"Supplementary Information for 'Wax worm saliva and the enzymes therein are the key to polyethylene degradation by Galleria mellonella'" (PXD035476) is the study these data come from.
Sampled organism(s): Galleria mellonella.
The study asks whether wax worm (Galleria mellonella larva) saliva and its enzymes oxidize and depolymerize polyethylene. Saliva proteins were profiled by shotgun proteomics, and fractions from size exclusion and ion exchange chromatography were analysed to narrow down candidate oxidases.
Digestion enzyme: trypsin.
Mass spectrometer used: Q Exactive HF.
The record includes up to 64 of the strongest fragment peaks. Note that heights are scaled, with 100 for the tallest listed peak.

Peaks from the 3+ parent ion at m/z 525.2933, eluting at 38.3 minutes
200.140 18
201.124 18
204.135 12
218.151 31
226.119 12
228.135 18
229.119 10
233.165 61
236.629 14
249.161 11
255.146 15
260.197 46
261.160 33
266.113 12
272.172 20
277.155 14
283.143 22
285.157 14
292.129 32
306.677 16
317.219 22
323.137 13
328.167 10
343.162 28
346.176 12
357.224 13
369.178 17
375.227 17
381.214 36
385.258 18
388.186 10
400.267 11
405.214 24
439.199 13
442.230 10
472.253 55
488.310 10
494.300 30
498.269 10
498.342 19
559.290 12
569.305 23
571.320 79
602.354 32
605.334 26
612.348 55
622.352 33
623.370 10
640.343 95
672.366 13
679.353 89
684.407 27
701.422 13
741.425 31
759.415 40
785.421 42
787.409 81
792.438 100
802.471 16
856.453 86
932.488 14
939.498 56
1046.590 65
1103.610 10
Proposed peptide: LNNK[+58.0055]PFTVNIDIK (confidence 0.40)
Fragment annotation: 200.140 (a2); 228.135 (b2); 260.197 (y2); 375.227 (y3); 488.310 (y4); 602.354 (y5); 701.422 (y6); 802.471 (y7); 1046.590 (y9)